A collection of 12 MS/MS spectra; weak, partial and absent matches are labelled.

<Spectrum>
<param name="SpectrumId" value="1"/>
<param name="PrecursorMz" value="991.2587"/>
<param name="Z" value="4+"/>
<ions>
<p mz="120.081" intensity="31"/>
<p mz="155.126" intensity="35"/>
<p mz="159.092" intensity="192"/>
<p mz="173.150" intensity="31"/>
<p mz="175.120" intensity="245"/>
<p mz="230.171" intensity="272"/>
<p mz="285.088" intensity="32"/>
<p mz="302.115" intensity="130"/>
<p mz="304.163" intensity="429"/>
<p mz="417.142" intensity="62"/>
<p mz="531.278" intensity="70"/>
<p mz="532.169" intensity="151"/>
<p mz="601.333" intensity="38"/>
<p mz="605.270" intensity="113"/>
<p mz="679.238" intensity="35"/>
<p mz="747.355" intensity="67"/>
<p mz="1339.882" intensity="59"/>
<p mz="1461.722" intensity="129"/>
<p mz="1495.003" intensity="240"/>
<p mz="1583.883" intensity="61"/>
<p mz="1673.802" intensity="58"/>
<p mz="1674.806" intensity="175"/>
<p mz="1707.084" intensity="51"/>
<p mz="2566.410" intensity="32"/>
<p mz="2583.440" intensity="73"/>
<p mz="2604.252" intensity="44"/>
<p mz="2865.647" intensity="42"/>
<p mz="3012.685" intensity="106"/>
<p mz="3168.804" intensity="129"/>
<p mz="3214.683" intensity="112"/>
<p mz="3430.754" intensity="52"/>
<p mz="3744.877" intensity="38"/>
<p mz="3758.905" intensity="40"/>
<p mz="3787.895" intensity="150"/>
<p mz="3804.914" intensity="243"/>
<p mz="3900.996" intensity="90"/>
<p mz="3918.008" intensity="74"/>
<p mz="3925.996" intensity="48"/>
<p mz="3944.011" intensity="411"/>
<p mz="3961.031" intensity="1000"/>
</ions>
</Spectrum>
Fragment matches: y1 +R at 175.12, y2 +E at 304.16, y5 +PIS at 601.33, y14 at 1583.88, y20 at 2583.44, y26 at 3214.68, y28 +TD at 3430.75, b2 +[TMT6plex]-WD at 531.28, b4 +TD at 747.36, b18 at 2604.25, y20-NH3 at 2566.41, precursor at 3961.03, imm(W) at 159.09, whole tag at 230.17
Proposed peptide: [TMT6plex]-WDTDAAWGMDRVEEK[TMT6plex]EPEVTISSIRPISER as its M+1 isotope (strong)
Intensity explained: 50%; Taxon: Homo sapiens; Observed mass: 3961.006 Da (M+1 peak)

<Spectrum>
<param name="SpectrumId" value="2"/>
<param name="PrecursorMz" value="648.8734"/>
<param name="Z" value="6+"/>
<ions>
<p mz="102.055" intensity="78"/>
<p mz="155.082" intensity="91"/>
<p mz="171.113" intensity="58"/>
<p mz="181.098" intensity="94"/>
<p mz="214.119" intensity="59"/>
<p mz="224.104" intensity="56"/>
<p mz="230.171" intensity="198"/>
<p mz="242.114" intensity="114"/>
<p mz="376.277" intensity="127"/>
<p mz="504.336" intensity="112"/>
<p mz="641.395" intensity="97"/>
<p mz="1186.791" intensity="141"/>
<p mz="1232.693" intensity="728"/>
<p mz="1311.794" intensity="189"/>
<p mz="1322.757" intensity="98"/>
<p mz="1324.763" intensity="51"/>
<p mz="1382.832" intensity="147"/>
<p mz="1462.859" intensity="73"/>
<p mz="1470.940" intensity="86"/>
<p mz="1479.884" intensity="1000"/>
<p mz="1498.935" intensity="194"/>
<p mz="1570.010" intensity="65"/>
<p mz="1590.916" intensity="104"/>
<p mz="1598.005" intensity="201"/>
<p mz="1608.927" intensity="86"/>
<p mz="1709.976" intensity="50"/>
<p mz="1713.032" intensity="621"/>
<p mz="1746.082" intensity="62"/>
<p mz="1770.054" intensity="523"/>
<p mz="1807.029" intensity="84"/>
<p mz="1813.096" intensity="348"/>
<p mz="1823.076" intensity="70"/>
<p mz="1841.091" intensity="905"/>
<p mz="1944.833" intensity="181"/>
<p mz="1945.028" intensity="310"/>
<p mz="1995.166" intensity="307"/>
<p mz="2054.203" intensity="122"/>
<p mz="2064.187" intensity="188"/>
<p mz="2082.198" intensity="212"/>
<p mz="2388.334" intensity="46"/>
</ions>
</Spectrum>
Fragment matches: y1 +K[TMT6plex] at 376.28, y2 +Q at 504.34, y3 +H at 641.40, y7 at 1311.79, y8 +A at 1382.83, y9 +P at 1479.88, y10 +E at 1608.93, y11 +T at 1709.98, y12 +P at 1807.03, b4 at 1186.79, b7 +PSQ at 1498.94, b8 +V at 1598.01, b9 +N[Deamidated] at 1713.03, b10 +G at 1770.05, b11 +A at 1841.09, b13 +PG at 1995.17, b14 +S at 2082.20, y9-NH3 at 1462.86, y10-H2O at 1590.92, b11-H2O at 1823.08, b14-H2O at 2064.19, a7 at 1470.94, a8 at 1570.01, a11 at 1813.10, a14 at 2054.20, internal PG at 155.08, internal PGS-H2O at 224.10, internal PGS at 242.11, imm(E) at 102.06, whole tag at 230.17
Proposed peptide: [TMT6plex]-K[TMT6plex]NQK[TMT6plex]PSQVN[Deamidated]GAPGSPTEPAGQK[TMT6plex]QHQK[TMT6plex] (very strong)
Intensity explained: 80%; Taxon: Homo sapiens; Observed mass: 3887.197 Da

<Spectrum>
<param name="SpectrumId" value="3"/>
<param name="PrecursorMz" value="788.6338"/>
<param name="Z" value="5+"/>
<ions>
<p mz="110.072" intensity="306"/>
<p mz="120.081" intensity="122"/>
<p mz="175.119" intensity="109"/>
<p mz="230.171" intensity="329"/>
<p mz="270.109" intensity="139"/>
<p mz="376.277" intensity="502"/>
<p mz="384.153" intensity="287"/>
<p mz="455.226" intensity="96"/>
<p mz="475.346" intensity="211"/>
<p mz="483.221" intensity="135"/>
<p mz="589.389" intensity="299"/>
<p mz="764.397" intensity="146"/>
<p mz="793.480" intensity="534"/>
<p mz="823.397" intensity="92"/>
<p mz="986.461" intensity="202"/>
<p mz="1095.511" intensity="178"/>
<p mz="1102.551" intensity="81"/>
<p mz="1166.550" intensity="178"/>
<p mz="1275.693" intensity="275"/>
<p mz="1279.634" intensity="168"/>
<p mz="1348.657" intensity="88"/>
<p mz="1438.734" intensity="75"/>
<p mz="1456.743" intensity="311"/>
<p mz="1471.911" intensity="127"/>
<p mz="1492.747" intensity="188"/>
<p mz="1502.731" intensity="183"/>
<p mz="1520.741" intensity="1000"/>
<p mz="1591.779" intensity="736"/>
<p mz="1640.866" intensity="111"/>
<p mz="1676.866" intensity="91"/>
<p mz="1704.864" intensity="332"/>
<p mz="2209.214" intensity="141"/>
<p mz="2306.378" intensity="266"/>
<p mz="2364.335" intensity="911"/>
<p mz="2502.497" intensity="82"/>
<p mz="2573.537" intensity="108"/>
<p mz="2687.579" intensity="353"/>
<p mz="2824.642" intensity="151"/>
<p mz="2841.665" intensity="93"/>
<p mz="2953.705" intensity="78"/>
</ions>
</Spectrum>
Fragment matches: y1 +R at 175.12, y6 at 823.40, y7 +Y at 986.46, b14 at 2306.38, b16 +PV at 2502.50, b17 +A at 2573.54, b18 +N at 2687.58, b19 +H at 2824.64, imm(H) at 110.07, whole tag at 230.17
Proposed peptide: [TMT6plex]-LSQQLDK[TMT6plex]VVTTNYK[TMT6plex]PVANHQYNIEYER as its M+1 isotope (moderate) / [TMT6plex]-LSQQLDK[TMT6plex]VVTTNYK[TMT6plex]PVAN[Deamidated]HQYNIEYER (very weak)
The extra dalton could be deamidation or an isotope peak.
Observed mass: 3938.133 Da (M+1 peak)

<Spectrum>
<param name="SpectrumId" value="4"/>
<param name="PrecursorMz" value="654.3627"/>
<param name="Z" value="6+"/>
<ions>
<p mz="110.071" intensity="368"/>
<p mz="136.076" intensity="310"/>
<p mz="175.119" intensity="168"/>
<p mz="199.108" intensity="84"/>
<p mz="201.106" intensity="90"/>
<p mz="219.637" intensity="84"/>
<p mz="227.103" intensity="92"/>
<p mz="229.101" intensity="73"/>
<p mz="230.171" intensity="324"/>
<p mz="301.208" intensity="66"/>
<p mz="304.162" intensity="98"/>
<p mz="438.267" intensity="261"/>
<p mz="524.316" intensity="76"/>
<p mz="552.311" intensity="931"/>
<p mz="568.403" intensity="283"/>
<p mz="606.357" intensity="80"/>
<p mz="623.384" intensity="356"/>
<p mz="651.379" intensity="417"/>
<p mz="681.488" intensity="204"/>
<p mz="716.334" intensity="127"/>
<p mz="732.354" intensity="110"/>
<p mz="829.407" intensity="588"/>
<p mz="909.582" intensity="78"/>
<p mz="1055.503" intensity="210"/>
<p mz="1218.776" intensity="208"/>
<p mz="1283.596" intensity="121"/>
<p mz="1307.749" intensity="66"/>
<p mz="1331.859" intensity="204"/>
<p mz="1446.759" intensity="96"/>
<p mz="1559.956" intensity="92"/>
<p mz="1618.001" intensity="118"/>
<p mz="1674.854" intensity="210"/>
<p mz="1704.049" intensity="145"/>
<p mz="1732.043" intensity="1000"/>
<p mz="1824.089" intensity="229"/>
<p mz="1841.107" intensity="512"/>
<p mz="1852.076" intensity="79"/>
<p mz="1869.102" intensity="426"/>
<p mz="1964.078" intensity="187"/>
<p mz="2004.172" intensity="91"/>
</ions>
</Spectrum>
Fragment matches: y1 +R at 175.12, y7 at 716.33, y11 at 1446.76, y13 +PM at 1674.85, b8 at 1618.00, b9 +N at 1732.04, b10 +H at 1869.10, b10-NH3 at 1852.08, a9 at 1704.05, a10 at 1841.11, internal LK[TMT6plex]P at 568.40, imm(H) at 110.07, imm(Y) at 136.08, whole tag at 230.17
Proposed peptide: [TMT6plex]-DK[TMT6plex]TLK[TMT6plex]IC[Carbamidomethyl]ANHYITPMMELK[TMT6plex]PNAGSDR as its M+1 isotope (strong)
Intensity explained: 45%; Taxon: Homo sapiens; Observed mass: 3920.133 Da (M+1 peak)

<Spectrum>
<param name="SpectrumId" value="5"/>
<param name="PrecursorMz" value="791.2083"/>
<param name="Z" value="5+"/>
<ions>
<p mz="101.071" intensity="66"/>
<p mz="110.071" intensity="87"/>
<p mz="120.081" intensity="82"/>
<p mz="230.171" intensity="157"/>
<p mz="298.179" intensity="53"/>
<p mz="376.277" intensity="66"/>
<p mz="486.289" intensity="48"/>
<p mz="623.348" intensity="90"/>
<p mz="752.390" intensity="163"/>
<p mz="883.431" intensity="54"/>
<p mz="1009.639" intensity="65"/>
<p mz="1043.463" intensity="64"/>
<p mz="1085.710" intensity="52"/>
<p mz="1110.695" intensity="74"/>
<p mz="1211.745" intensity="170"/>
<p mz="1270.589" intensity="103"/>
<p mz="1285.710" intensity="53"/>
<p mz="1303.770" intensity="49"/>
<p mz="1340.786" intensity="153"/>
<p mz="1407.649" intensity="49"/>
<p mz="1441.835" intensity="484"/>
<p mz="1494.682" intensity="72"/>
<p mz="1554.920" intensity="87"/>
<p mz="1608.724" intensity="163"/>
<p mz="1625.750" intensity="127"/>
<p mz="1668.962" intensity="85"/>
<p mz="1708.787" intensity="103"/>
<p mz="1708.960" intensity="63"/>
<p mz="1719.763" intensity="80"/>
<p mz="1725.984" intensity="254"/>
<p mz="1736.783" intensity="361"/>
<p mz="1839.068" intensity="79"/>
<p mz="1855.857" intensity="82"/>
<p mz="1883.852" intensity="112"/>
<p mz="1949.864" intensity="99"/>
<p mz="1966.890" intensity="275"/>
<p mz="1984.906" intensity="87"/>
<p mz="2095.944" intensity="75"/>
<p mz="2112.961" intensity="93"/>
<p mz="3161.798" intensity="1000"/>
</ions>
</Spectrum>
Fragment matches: y1 +K[TMT6plex] at 376.28, y4 +K[TMT6plex]FE at 1009.64, y5 +T at 1110.70, y6 +T at 1211.75, y7 +E at 1340.79, y8 +T at 1441.84, y9 +I at 1554.92, y10 +N at 1668.96, y11 +G at 1725.98, y12 +L at 1839.07, b2 +[TMT6plex]-QQ at 486.29, b3 +H at 623.35, b4 +E at 752.39, b5 +M at 883.43, b6 +C[Carbamidomethyl] at 1043.46, b8 +LN at 1270.59, b9 +H at 1407.65, b10 +S at 1494.68, b11 +N at 1608.72, b12 +Q at 1736.78, b13 +F at 1883.85, b14 +T at 1984.91, b15 +Q at 2112.96, y11-NH3 at 1708.96, b12-NH3 at 1719.76, b14-H2O at 1966.89, b15-NH3 at 2095.94, a12 at 1708.79, a13 at 1855.86, imm(Q) at 101.07, imm(H) at 110.07, imm(F) at 120.08, whole tag at 230.17
Proposed peptide: [TMT6plex]-QQHEMC[Carbamidomethyl]LNHSNQFTQLGNITETTK[TMT6plex]FEK[TMT6plex] as its M+1 isotope (strong)
Intensity explained: 74%; Taxon: Homo sapiens; Observed mass: 3951.005 Da (M+1 peak)

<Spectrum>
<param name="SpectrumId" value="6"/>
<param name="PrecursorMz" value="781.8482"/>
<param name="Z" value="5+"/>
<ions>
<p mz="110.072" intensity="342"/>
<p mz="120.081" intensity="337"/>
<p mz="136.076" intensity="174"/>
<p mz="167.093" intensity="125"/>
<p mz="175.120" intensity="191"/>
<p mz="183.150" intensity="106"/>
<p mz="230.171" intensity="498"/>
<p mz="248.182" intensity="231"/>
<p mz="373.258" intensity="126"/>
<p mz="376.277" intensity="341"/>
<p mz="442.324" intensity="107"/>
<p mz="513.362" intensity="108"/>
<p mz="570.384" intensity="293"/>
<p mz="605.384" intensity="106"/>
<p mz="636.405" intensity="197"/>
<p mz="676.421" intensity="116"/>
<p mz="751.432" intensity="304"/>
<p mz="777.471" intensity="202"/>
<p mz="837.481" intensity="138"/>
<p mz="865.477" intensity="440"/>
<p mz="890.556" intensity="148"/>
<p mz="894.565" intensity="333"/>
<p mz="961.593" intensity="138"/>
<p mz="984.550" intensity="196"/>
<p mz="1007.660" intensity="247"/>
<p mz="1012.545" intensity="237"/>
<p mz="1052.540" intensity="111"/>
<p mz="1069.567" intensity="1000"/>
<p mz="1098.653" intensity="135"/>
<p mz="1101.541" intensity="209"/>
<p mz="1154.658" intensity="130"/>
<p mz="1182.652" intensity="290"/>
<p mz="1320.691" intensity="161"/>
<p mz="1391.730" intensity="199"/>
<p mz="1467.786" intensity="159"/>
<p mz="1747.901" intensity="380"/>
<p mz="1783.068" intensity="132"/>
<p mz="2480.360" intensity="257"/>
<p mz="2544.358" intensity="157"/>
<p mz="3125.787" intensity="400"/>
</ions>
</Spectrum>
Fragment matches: y1 +R at 175.12, y3 +VV at 373.26, y13 at 1783.07, b3 +[TMT6plex]-LNL at 570.38, b6 +PIN at 894.57, b7 +I at 1007.66, whole tag at 230.17
Proposed peptide: [TMT6plex]-LNLPINIIGLAPLC[Carbamidomethyl]ENM[Oxidation]PSGK[TMT6plex]ANK[TMT6plex]PGDVVR as its M+1 isotope (weak)
Observed mass: 3904.205 Da (M+1 peak)

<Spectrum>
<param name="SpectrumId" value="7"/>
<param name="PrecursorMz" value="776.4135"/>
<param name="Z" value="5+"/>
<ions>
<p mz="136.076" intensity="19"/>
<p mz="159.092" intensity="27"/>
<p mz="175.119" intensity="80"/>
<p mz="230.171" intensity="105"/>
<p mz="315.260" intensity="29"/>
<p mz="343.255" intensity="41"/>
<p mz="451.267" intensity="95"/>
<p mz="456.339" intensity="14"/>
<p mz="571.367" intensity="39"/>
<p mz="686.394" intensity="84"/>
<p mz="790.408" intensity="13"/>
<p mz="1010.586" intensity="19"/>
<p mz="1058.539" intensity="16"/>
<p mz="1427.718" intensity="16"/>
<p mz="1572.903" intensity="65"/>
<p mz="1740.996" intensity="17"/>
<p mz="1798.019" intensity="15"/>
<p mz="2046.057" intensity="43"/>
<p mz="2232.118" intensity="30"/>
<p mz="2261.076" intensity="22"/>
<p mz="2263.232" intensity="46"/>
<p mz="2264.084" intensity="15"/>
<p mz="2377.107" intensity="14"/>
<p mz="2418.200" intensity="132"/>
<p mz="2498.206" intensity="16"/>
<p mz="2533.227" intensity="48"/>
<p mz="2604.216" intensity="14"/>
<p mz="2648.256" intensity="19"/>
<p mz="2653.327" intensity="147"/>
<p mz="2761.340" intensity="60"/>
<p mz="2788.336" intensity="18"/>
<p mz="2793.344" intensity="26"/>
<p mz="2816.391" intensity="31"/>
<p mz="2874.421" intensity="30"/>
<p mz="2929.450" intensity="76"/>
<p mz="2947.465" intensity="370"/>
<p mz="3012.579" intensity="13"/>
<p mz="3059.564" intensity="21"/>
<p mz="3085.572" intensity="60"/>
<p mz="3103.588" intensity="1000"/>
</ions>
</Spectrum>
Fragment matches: y1 +R at 175.12, y8 at 790.41, b1 +[TMT6plex]-I at 343.26, b11 at 1572.90, b13 +PA at 1741.00, b14 +G at 1798.02, y30-NH3 at 2761.34, a1 at 315.26, imm(Y) at 136.08, whole tag at 230.17
Proposed peptide: [TMT6plex]-INK[TMT6plex]TSPVTASDPAGPSYAAATLQASSAASSASPVSR as its M+1 isotope (weak)
Observed mass: 3877.031 Da (M+1 peak)

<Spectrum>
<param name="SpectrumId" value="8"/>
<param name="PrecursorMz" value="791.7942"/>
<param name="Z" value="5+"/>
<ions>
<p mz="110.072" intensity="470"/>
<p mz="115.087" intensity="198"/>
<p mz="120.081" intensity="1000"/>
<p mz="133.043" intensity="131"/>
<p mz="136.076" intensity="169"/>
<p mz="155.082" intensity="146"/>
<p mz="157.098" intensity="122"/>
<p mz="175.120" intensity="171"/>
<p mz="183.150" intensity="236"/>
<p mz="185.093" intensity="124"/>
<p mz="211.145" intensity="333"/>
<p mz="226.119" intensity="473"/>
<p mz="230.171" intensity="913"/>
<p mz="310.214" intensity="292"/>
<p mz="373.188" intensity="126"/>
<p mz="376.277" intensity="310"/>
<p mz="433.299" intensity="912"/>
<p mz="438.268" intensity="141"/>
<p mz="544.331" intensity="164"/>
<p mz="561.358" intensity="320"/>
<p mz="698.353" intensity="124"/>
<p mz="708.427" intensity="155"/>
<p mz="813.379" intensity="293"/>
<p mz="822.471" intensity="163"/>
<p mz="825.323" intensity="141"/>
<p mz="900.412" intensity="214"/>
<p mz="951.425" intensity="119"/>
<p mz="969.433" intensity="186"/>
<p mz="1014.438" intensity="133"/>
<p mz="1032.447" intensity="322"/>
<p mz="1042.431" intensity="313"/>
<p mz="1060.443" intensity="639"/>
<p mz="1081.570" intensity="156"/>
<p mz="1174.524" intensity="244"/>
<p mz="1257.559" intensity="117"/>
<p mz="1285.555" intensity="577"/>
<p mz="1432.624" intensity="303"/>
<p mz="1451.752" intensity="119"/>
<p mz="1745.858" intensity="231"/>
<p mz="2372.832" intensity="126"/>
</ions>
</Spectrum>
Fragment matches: y1 +K[TMT6plex] at 376.28, y2 +G at 433.30, y3 +Q at 561.36, y4 +F at 708.43, y5 +N at 822.47, y13 at 1745.86, b2 +[TMT6plex]-AH at 438.27, b4 +ME at 698.35, b5 +D at 813.38, b6 +S at 900.41, b7 +C[Carbamidomethyl] at 1060.44, b9 +PQ at 1285.56, b10 +F at 1432.62, y3-NH3 at 544.33, b7-H2O at 1042.43, a7 at 1032.45, a9 at 1257.56, internal GP at 155.08, internal PS-CO at 157.10, internal PL-CO at 183.15, internal PS at 185.09, internal PL at 211.15, internal PQ at 226.12, internal PLV at 310.21, internal PQF at 373.19, imm(H) at 110.07, imm(F) at 120.08, imm(C(cam)) at 133.04, whole tag at 230.17
Proposed peptide: [TMT6plex]-AHMEDSC[Carbamidomethyl]PQFLGPSPLVIPMNHETDVNFQGK[TMT6plex] as its M+1 isotope (strong)
Intensity explained: 85%; Taxon: Homo sapiens; Observed mass: 3953.935 Da (M+1 peak)

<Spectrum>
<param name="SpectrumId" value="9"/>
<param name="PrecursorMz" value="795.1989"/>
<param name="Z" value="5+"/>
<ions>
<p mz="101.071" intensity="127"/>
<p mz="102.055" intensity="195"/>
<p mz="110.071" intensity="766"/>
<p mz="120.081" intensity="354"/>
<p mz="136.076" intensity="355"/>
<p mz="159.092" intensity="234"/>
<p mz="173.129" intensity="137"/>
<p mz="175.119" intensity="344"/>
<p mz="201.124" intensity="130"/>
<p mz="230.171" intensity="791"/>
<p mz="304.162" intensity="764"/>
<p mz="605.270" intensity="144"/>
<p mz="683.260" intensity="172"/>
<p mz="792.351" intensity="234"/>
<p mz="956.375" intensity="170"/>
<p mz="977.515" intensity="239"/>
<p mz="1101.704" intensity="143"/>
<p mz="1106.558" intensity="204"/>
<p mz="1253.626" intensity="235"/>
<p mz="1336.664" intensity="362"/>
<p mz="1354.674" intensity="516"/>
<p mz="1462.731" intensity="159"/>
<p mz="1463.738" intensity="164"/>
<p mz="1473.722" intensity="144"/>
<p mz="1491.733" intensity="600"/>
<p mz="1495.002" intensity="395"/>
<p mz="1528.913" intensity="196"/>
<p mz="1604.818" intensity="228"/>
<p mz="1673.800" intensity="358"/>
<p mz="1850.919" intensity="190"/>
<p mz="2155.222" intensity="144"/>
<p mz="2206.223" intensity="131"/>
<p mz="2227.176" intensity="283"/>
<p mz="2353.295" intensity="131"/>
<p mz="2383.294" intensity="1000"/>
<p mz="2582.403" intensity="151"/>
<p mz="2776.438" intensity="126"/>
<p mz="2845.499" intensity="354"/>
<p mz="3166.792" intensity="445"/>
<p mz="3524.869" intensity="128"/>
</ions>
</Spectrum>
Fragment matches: y1 +R at 175.12, y5 at 683.26, y7 +C[Carbamidomethyl]L at 956.38, b13 at 2206.22, b14 +F at 2353.30, b16 +TQ at 2582.40, imm(Q) at 101.07, imm(E) at 102.06, imm(F) at 120.08, whole tag at 230.17
Proposed peptide: [TMT6plex]-VDTEDIEK[TMT6plex]K[TMT6plex]PESFFTQFDAVC[Carbamidomethyl]LTC[Carbamidomethyl]C[Carbamidomethyl]SR as its M+2 isotope (weak)
Observed mass: 3970.958 Da (M+2 peak)

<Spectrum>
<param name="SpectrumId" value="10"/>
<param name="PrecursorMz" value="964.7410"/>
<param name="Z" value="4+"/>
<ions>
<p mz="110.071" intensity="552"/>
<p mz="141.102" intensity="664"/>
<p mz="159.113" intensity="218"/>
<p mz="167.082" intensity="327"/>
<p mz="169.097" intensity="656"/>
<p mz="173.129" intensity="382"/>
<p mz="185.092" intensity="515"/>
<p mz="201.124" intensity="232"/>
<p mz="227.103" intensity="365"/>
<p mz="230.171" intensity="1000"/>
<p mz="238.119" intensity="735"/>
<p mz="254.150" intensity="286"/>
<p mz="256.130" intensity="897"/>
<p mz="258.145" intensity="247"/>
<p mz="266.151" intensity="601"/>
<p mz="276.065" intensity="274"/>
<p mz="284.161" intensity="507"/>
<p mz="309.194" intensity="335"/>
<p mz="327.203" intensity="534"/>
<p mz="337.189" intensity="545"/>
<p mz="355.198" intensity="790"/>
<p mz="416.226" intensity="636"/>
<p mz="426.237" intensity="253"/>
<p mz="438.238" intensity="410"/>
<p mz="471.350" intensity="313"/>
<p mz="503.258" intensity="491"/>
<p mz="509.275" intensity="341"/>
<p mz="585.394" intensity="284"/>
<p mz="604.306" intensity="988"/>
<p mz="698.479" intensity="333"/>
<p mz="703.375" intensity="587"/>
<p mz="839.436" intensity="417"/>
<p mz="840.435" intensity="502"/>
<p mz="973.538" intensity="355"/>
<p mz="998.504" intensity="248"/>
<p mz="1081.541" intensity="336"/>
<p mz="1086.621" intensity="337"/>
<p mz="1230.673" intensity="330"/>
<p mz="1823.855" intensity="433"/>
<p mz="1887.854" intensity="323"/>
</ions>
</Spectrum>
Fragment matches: y4 at 416.23, y5 +S at 503.26, y6 +T at 604.31, y7 +V at 703.38, y8 +H at 840.44, y10 +SA at 998.50, y18 at 1887.85, b2 +AP at 169.10, b3 +S at 256.13, b4 +V at 355.20, b5 +A at 426.24, y11-CH4SO at 1081.54, y18-CH4SO at 1823.86, b3-H2O at 238.12, b4-H2O at 337.19, b6-H2O at 509.28, a2 at 141.10, a4 at 327.20, internal PS-H2O at 167.08, internal TV-CO at 173.13, internal PS at 185.09, internal TV at 201.12, internal PE at 227.10, internal SVA at 258.15, internal PSV-H2O at 266.15, internal C[Carbamidomethyl]D at 276.07, internal PSV at 284.16, internal LK[TMT6plex] at 471.35, internal NLK[TMT6plex] at 585.39, internal LNLK[TMT6plex] at 698.48, imm(H) at 110.07, whole tag at 230.17
Proposed peptide: APSVATVGSIC[Carbamidomethyl]DLNLK[TMT6plex]IPEINSSDM[Oxidation]SAHVTSPSGR (strong)
Intensity explained: 86%; Taxon: Homo sapiens; Observed mass: 3854.935 Da

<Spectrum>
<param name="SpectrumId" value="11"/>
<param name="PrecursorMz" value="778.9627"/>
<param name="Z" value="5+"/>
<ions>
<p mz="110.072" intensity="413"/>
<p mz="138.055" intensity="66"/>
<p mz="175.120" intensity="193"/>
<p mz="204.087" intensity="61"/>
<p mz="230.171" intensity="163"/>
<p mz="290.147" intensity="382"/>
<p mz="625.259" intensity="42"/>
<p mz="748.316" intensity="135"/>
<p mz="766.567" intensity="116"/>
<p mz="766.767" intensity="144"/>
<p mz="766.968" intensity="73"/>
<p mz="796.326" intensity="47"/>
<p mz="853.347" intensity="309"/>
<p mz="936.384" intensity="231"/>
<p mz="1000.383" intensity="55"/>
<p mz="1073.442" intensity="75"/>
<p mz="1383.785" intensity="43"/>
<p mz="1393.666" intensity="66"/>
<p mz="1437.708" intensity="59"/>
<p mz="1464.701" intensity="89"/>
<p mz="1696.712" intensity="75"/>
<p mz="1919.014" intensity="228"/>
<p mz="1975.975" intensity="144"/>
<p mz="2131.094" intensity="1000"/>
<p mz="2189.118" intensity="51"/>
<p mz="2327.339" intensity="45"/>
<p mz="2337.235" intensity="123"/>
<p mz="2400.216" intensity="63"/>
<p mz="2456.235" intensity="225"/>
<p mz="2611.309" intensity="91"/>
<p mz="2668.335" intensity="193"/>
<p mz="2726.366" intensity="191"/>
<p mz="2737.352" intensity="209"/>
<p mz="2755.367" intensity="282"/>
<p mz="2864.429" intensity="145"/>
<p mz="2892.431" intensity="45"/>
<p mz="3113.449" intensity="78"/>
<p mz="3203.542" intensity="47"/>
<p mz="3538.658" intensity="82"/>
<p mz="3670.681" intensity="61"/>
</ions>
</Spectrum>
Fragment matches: y1 +R at 175.12, y2 +D at 290.15, y5 +YGD at 625.26, y7 +GN at 796.33, y8 +G at 853.35, y9 +M[Oxidation] at 1000.38, b4 at 748.32, b7 +QC[Carbamidomethyl]K[TMT6plex] at 1393.67, b8 +A at 1464.70, b10 +PK[TMT6plex] at 1919.01, b12 +PD at 2131.09, b17 at 2456.24, y9-CH4SO at 936.38, y10-CH4SO at 1073.44, y19-CH4SO at 1696.71, b21-NH3 at 2737.35, b22-NH3++ at 1437.71, imm(H) at 110.07, whole tag at 230.17
Proposed peptide: [TMT6plex]-N[Deamidated]EC[Carbamidomethyl]NQC[Carbamidomethyl]K[TMT6plex]APK[TMT6plex]PDGPGGGPGGSHM[Oxidation]GGNYGDDR (weak) / [TMT6plex]-NEC[Carbamidomethyl]N[Deamidated]QC[Carbamidomethyl]K[TMT6plex]APK[TMT6plex]PDGPGGGPGGSHM[Oxidation]GGNYGDDR (weak)
The doubt is over which residue is modified.
Taxon: Homo sapiens; Observed mass: 3889.777 Da

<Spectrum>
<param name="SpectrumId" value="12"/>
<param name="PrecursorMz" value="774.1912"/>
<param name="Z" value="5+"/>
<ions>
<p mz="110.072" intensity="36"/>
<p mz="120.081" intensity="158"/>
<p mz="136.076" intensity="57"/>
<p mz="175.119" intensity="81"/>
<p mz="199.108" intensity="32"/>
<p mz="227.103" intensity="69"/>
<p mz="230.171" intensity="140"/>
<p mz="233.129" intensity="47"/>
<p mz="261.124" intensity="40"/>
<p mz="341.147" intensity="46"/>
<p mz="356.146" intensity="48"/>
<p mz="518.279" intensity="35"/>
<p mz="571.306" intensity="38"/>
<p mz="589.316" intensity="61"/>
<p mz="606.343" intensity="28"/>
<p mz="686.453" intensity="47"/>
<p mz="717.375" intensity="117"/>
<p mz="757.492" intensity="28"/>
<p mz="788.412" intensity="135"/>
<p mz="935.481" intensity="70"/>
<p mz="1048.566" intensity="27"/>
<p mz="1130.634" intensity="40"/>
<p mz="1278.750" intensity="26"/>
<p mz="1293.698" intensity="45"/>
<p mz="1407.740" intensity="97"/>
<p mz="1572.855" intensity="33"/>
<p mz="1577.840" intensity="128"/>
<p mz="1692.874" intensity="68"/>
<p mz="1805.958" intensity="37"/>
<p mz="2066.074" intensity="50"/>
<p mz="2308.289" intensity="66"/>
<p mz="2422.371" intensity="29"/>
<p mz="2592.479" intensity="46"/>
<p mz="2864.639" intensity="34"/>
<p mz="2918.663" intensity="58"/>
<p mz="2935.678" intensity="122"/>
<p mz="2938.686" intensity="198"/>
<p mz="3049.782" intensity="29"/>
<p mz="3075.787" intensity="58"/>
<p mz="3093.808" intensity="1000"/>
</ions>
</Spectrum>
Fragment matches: y1 +R at 175.12, y4 +PGK[TMT6plex] at 686.45, y5 +A at 757.49, y8 +NC[Carbamidomethyl]V at 1130.63, y9 +Y at 1293.70, y10 +N at 1407.74, y12 +GI at 1577.84, y13 +D at 1692.87, y14 +L at 1805.96, y16 +PY at 2066.07, b3 +[TMT6plex]-NSS at 518.28, b4 +A at 589.32, b5 +Q at 717.38, b6 +A at 788.41, b7 +F at 935.48, b8 +L at 1048.57, b4-H2O at 571.31, internal PEN at 341.15, internal PEE at 356.15, imm(F) at 120.08, imm(Y) at 136.08, whole tag at 230.17
Proposed peptide: [TMT6plex]-NSSAQAFLGPENPEEPYLDGINYNC[Carbamidomethyl]VAPGK[TMT6plex]R as its M+1 isotope (very strong)
Intensity explained: 44%; Taxon: Homo sapiens; Observed mass: 3865.920 Da (M+1 peak)

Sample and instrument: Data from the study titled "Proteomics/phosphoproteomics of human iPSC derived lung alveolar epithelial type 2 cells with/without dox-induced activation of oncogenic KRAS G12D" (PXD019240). Species of origin: Homo sapiens. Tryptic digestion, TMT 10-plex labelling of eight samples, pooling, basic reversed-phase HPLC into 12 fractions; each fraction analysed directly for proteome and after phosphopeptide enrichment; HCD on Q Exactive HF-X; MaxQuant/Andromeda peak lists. Peptides were produced with trypsin as the protease. MS used: Q Exactive HF-X. Multiply charged fragments may be listed at their singly charged m/z, since the data were charge-deconvoluted.